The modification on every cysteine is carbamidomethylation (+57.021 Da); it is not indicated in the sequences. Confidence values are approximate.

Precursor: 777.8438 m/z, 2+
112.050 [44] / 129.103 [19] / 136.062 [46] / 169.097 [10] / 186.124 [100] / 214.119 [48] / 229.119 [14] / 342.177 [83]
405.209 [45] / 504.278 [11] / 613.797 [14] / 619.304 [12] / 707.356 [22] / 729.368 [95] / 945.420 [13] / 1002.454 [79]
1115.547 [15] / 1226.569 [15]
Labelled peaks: 405.209 (y4), 504.278 (y5 +V), 619.304 (y6 +D), 214.119 (b2 +NV), 342.177 (b3 +Q), 129.103 (y1-H2O), 945.420 (y9-H3PO4), 1002.454 (y10-H3PO4), 186.124 (a2)
Match: NVQIGS[Phospho]QEDVGNSK, 99%
Elemental formula: C59H100N19O28P
Precursor error: +0.5 ppm
Bond coverage: 5 of 13
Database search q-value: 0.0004
From protein: ATP-dependent RNA helicase (mel-46, G5ED26)
Residues: 622-635
Species: Caenorhabditis elegans

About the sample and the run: The origin of the sample is Caenorhabditis elegans. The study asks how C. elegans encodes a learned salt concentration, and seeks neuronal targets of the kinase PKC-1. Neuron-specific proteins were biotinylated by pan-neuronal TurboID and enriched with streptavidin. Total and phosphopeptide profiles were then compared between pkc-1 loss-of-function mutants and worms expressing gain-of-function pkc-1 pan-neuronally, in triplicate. Sample conditions: material: whole animals, neuronal proteins labelled by TurboID; genotype: pkc-1(nj3) loss of function; pan-neuronal TurboID; time: young adult; extract: streptavidin-enriched proteins, phosphopeptides. Proteolytic enzyme: trypsin. Precursors were fragmented using HCD; instrument: Q Exactive HF.